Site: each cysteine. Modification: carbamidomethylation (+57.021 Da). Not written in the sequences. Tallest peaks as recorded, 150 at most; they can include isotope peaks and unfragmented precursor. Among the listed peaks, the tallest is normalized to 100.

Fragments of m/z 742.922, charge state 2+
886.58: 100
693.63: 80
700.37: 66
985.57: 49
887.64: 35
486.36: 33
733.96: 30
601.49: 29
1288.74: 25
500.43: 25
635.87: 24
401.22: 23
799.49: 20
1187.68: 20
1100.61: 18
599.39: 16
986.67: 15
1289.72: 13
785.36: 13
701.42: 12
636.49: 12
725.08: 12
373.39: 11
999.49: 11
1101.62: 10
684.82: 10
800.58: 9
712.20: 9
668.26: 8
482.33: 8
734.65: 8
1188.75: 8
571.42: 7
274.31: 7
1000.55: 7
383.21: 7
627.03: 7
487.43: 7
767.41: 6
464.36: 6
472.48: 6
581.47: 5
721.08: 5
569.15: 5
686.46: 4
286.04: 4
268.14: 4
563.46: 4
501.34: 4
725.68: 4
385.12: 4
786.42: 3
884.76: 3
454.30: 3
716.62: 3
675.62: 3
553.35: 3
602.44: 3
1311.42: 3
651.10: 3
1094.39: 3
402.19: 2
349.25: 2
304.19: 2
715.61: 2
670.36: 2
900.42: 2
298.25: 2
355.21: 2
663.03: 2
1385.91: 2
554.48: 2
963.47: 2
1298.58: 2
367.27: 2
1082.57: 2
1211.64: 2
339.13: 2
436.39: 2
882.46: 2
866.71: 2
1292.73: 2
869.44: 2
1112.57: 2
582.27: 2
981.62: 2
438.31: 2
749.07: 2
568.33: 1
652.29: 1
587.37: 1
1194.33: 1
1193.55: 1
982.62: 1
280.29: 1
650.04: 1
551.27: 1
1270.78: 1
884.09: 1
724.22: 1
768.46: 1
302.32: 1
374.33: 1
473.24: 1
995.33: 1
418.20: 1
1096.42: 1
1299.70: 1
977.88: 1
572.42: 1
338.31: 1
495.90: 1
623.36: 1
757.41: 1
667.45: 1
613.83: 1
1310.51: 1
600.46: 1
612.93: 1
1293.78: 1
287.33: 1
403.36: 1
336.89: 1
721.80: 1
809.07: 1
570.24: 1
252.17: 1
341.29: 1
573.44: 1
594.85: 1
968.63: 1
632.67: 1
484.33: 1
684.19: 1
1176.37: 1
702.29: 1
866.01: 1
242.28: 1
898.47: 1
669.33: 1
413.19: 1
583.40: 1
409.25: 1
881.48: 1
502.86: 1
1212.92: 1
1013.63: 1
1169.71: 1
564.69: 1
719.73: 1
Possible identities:
* VPTSDVSVVDLVVR 99%
Explained intensity: 72% | Bonds covered: 12 of 13 | Neutral mass: 1483.829 Da | Order not fixed by the main ion series: V13-R14
Fragment annotation: 274.31 = y2 | 298.25 = b3 | 355.21 = y3-H2O | 373.39 = y3 | 374.33 = y3 13C | 385.12 = b4 | 482.33 = b5-H2O | 486.36 = y4 | 487.43 = y4 13C | 571.42 = a6 | 599.39 = b6 | 600.46 = b6 13C | 601.49 = y5 | 602.44 = y5 13C | 635.87 = y12-H2O++ | 668.26 = b7-H2O | 669.33 = b7-H2O 13C | 686.46 = b7 | 693.63 = y13++ | 700.37 = y6 | 701.42 = y6 13C | 733.96 = p-H2O++ | 767.41 = b8-H2O | 768.46 = b8-H2O 13C | 785.36 = b8 | 786.42 = b8 13C | 799.49 = y7 | 800.58 = y7 13C | 886.58 = y8 | 887.64 = y8 13C | 985.57 = y9 | 986.67 = y9 13C | 999.49 = b10 | 1000.55 = b10 13C | 1100.61 = y10 | 1101.62 = y10 13C | 1187.68 = y11 | 1188.75 = y11 13C | 1288.74 = y12 | 1289.72 = y12 13C | 1385.91 = y13

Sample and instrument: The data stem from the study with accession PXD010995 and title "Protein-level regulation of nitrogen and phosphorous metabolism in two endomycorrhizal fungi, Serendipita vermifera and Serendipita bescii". Sampled organism(s): Serendipita vermifera MAFF 305830. Proteolysis: trypsin. Expect fragment mass errors of up to 0.5 m/z.